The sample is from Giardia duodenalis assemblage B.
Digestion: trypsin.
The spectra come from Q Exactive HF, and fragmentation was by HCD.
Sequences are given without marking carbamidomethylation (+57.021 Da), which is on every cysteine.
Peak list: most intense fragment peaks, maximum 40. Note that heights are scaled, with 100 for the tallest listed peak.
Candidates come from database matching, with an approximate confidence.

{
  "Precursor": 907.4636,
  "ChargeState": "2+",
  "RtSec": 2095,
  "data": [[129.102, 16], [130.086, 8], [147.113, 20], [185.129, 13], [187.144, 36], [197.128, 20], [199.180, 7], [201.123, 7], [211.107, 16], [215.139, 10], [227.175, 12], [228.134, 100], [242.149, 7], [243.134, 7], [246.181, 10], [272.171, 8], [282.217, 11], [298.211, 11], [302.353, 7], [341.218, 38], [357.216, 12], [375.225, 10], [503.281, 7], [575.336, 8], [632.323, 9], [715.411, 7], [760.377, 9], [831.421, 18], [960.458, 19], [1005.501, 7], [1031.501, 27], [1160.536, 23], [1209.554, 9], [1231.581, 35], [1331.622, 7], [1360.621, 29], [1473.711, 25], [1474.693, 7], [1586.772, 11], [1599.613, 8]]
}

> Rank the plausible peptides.
1) VQILEAEAEAQEQEVK, probability 0.99

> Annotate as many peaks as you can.
y1-H2O 129.102, y1-NH3 130.086, y1 147.113, int IL-CO 199.180, b2-NH3 211.107, int LE-CO 215.139, int IL 227.175, b2 228.134, int QI 242.149, int LE 243.134, y2 246.181, b3 341.218, y3-H2O 357.216, y3 375.225, y4 503.281, y5 632.323, y6 760.377, y7 831.421, y8 960.458, y9 1031.501, y10 1160.536, y11 1231.581, y12 1360.621, y13 1473.711, y14 1586.772

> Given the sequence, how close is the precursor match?
Expected m/z 907.4625; deviation +1.2 ppm.